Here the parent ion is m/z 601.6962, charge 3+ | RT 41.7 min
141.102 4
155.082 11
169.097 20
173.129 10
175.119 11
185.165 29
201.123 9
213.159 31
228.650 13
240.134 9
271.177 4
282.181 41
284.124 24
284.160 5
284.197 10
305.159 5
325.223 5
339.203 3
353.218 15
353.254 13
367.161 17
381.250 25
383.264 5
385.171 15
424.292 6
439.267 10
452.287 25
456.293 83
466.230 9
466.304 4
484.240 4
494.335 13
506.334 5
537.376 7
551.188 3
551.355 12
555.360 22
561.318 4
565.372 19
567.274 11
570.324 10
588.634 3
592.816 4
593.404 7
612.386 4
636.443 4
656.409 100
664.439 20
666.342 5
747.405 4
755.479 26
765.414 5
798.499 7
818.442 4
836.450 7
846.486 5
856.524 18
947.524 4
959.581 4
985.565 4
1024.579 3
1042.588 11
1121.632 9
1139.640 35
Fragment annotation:
mz,ion
656.41,y6+
456.29,y4+
282.18,int PAL
1139.64,y11+
213.16,b2+
185.17,a2+
755.48,y7+
452.29,b5+
381.25,b4+
284.12,int PGE
555.36,y5+
169.10,int AP
664.44,b7+
565.37,b6+
856.52,y8+
385.17,int PGET
353.22,int APAL
353.25,a4+
228.65,y4++
175.12,y1+
155.08,int PG
1042.59,y10+
439.27,y4-NH3+
284.20,b3+
570.32,y11++
173.13,int TV-CO
1121.63,y11-H2O+
201.12,int TV
240.13,int APA
537.38,a6+
424.29,a5+
985.57,y9+
484.24,int PGETV
561.32,y11-H2O++
636.44,a7+
141.10,int AP-CO
271.18,y2-NH3+
339.20,int VAPA
1024.58,y10-H2O+
Proposed sequence: IVAPALVPGETVTVPALR (very high)
Modified residues: none | Theoretical neutral mass: 1802.0666 Da | Intensity explained: 82% | Backbone bonds with an ion: 14 of 17 | Neutral mass: 1802.067 Da | Order taken from the database: I1-V2, P15-L17

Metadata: Proteolysis was carried out with trypsin. Data acquired on Orbitrap Fusion.